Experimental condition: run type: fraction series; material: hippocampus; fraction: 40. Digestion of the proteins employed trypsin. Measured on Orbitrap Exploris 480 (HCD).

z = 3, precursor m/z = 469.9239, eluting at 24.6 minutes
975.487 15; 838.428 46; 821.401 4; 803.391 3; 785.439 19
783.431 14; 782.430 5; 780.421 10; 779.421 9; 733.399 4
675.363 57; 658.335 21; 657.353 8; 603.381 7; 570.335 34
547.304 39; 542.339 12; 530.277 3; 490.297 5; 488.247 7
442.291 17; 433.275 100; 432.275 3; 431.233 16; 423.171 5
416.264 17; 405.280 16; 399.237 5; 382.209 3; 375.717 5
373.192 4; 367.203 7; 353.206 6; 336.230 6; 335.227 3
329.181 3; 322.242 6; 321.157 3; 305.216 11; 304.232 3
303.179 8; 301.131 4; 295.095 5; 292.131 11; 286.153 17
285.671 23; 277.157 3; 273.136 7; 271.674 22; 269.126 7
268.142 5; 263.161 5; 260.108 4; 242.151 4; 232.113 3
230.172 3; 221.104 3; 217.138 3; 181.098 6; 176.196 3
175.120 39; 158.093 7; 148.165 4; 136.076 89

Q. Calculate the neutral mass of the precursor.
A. With 1.00728 as the proton mass, (m/z − 1.00728) × 3 = 1406.750 Da.

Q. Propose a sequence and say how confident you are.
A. (tmtpro)-QHYQMIQR
Confidence: near certain

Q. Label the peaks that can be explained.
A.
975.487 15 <y7>; 838.428 46 <y6>; 821.401 4 <y6-NH3>; 803.391 3 <n/a>; 785.439 19 <n/a>
783.431 14 <n/a>; 782.430 5 <n/a>; 780.421 10 <n/a>; 779.421 9 <n/a>; 733.399 4 <b3>
675.363 57 <y5>; 658.335 21 <y5-NH3>; 657.353 8 <n/a>; 603.381 7 <n/a>; 570.335 34 <b2>
547.304 39 <y4>; 542.339 12 <a2>; 530.277 3 <y4-NH3>; 490.297 5 <n/a>; 488.247 7 <y7 2+>
442.291 17 <n/a>; 433.275 100 <b1>; 432.275 3 <n/a>; 431.233 16 <b4 2+>; 423.171 5 <internal YQM>
416.264 17 <y3>; 405.280 16 <a1>; 399.237 5 <y3-NH3>; 382.209 3 <n/a>; 375.717 5 <n/a>
373.192 4 <internal QMI>; 367.203 7 <b3 2+>; 353.206 6 <n/a>; 336.230 6 <n/a>; 335.227 3 <n/a>
329.181 3 <n/a>; 322.242 6 <n/a>; 321.157 3 <n/a>; 305.216 11 <intact tag>; 304.232 3 <n/a>
303.179 8 <y2>; 301.131 4 <internal HY>; 295.095 5 <n/a>; 292.131 11 <internal YQ>; 286.153 17 <y2-NH3>
285.671 23 <b2 2+>; 277.157 3 <b2-NH3 2+>; 273.136 7 <internal HY-CO>; 271.674 22 <n/a>; 269.126 7 <n/a>
268.142 5 <n/a>; 263.161 5 <n/a>; 260.108 4 <internal QM>; 242.151 4 <internal IQ>; 232.113 3 <internal QM-CO>
230.172 3 <n/a>; 221.104 3 <n/a>; 217.138 3 <n/a>; 181.098 6 <n/a>; 176.196 3 <n/a>
175.120 39 <y1>; 158.093 7 <y1-NH3>; 148.165 4 <n/a>; 136.076 89 <Y immonium>